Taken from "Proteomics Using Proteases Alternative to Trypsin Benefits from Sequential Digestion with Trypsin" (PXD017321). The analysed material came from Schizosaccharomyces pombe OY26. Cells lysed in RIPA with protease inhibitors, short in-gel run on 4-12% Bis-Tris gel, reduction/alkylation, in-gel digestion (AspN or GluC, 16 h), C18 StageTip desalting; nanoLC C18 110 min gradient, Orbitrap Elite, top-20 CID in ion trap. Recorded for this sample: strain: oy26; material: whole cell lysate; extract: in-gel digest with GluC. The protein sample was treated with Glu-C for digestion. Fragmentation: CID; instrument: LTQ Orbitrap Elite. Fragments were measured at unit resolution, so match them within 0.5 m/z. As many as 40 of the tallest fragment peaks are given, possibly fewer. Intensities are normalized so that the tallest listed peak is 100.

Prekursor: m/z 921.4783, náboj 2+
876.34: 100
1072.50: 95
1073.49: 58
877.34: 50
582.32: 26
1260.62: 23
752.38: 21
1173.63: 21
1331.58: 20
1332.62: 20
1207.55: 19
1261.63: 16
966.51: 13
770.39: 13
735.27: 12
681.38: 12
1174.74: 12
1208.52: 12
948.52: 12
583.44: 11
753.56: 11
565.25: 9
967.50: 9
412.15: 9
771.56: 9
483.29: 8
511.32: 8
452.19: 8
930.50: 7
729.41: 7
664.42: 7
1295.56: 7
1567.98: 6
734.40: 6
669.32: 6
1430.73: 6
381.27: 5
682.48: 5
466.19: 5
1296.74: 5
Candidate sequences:
1. ALQVVASTPVPSSAEEKE (0.90)
Mods: none | Share of listed intensity explained: 81% | Bonds covered: 6 of 17 | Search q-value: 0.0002 | From protein: Mitochondrial import receptor subunit tom20 (tom20, O14225) | Location: 65-82 | Protein's organism: Schizosaccharomyces pombe | Neutral mass: 1840.942 Da | Residues whose order the peaks leave open: A1-V4, P9-V10, P11-E18
Peak assignments:
876.34: 100 [y8]
1072.50: 95 [y10]
1073.49: 58 [y10 M+1]
877.34: 50 [y8 M+1]
582.32: 26 [b6]
1260.62: 23 [y12]
752.38: 21 [b8-18]
1173.63: 21 [y11]
1331.58: 20 [y13]
1332.62: 20 [y13 M+1]
1207.55: 19 [n/a]
1261.63: 16 [y12 M+1]
966.51: 13 [b10]
770.39: 13 [b8]
735.27: 12 [n/a]
681.38: 12 [n/a]
1174.74: 12 [y11 M+1]
1208.52: 12 [n/a]
948.52: 12 [b10-18]
583.44: 11 [b6 M+1]
753.56: 11 [b8-18 M+1]
565.25: 9 [b6-17]
967.50: 9 [b10 M+1]
412.15: 9 [b4]
771.56: 9 [n/a]
483.29: 8 [a5]
511.32: 8 [b5]
452.19: 8 [n/a]
930.50: 7 [n/a]
729.41: 7 [n/a]
664.42: 7 [n/a]
1295.56: 7 [n/a]
1567.98: 6 [n/a]
734.40: 6 [n/a]
669.32: 6 [b7]
1430.73: 6 [y14]
381.27: 5 [n/a]
682.48: 5 [n/a]
466.19: 5 [n/a]
1296.74: 5 [n/a]